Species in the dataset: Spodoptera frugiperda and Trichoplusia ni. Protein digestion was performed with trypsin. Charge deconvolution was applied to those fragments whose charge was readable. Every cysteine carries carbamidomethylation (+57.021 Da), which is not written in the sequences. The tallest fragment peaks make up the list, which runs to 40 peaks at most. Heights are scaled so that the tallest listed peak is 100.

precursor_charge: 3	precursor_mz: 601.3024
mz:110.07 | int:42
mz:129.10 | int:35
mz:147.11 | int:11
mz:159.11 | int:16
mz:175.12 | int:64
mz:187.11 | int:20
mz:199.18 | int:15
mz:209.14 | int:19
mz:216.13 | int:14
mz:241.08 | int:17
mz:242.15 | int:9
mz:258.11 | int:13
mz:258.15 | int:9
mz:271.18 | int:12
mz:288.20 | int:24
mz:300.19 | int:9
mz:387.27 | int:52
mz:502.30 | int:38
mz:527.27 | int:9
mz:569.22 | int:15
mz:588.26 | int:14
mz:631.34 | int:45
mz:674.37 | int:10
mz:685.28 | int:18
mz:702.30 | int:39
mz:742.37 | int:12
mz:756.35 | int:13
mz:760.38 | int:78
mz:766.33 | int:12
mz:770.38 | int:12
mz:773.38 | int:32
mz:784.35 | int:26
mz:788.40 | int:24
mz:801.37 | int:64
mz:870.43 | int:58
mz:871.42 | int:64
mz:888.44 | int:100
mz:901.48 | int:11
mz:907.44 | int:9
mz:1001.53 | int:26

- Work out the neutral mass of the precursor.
  It is 1800.885 Da, since (m/z − 1.00728) × 3 gives that value.

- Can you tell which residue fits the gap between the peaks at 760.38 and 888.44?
  The step is 128.06; glutamine (Q) has residue mass 128.06 and matches it.

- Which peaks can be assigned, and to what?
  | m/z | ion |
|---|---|
| 888.44 | y7+ |
| 760.38 | y6+ |
| 801.37 | b7+ |
| 871.42 | y7-NH3+ |
| 175.12 | y1+ |
| 870.43 | y7-H2O+ |
| 387.27 | y3+ |
| 631.34 | y5+ |
| 702.30 | b6+ |
| 502.30 | y4+ |
| 773.38 | a7+ |
| 784.35 | b7-NH3+ |
| 1001.53 | y8+ |
| 288.20 | y2+ |
| 685.28 | b6-NH3+ |
| 216.13 | b2+ |
| 588.26 | b5+ |
| 258.11 | internal QE |
| 742.37 | y6-H2O+ |
| 271.18 | y2-NH3+ |
| 242.15 | internal IQ |

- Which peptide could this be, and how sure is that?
  SKQEDNVIQEEDVIR (99%)

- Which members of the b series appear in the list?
  b2, b5, b6 and b7.

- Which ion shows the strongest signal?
  The ion at m/z 888.44 is y7+, corresponding to the last 7 residues (QEEDVIR), charge 1+.